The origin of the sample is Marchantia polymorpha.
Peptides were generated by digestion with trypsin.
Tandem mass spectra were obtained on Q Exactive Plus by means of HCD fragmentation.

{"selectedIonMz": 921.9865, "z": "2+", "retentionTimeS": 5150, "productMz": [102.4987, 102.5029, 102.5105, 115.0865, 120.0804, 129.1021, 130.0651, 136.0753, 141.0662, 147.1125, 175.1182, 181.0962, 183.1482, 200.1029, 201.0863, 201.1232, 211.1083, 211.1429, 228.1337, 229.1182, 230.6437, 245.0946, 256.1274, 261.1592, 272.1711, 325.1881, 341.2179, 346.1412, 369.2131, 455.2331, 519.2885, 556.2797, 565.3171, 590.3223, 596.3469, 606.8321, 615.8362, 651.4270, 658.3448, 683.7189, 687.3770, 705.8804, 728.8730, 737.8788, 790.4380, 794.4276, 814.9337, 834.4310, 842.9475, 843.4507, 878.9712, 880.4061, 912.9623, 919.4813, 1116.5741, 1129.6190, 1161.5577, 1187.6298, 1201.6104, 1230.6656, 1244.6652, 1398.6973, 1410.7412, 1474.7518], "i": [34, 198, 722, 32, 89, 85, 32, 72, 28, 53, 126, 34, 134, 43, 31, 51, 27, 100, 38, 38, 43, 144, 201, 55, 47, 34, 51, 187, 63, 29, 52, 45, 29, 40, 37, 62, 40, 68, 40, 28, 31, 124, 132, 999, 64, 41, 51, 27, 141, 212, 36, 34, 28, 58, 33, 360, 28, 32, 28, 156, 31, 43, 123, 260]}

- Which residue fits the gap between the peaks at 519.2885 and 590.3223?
  The peaks are 71.0338 apart, matching alanine (A) with residue mass 71.0371.

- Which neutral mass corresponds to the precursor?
  Result 1841.958 Da; calc: (m/z − 1.00728) × 2.

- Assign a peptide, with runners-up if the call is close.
  SAPLPM(+15.99)TPLESLASSAVR [99%]

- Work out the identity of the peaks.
  141.0662 b2-H2O | 175.1182 y1 | 183.1482 int. PL-CO | 201.1232 int. SL | 211.1429 int. PL | 228.1337 a3 | 245.0946 int. PM(+15.99) | 256.1274 b3 | 341.2179 a4 | 346.1412 int. PM(+15.99)T | 369.2131 b4 | 455.2331 int. PLPM(+15.99) | 519.2885 y5 | 556.2797 int. PLPM(+15.99)T | 565.3171 y11(2+) | 590.3223 y6 | 606.8321 y12-H2O(2+) | 615.8362 y12(2+) | 705.8804 y14-CH4SO(2+) | 728.8730 y14-H2O(2+) | 737.8788 y14(2+) | 790.4380 y8 | 794.4276 y15(2+) | 834.4310 y16-NH3(2+) | 842.9475 y16(2+) | 843.4507 y16(2+) M+1 | 919.4813 y9 | 1129.6190 y11 | 1230.6656 y12 | 1474.7518 y14